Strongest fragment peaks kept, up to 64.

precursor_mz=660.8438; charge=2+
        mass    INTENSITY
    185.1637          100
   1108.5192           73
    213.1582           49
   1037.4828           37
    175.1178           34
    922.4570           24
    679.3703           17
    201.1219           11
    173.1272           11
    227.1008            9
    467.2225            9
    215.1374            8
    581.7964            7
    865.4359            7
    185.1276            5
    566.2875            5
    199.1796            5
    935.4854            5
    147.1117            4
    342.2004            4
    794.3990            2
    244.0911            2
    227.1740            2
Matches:
* VLADGADLVYER, 50%
* VIADGADLVYER, 50%
Neutral mass: 1319.673 Da
Explained peaks for the leading candidate: a2 (185.1637); y10 (1108.5192); b2 (213.1582); y9 (1037.4828); y1 (175.1178); y8 (922.4570); y5 (679.3703); y3 (467.2225); y7 (865.4359); internal LA (185.1276); y4 (566.2875); y6 (794.3990); internal ADG (244.0911)

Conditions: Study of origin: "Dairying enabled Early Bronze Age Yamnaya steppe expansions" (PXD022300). Experimental condition: organism: Homo sapiens; material: dental calculus (ancient). Enzyme: trypsin. MS used: Q Exactive HF.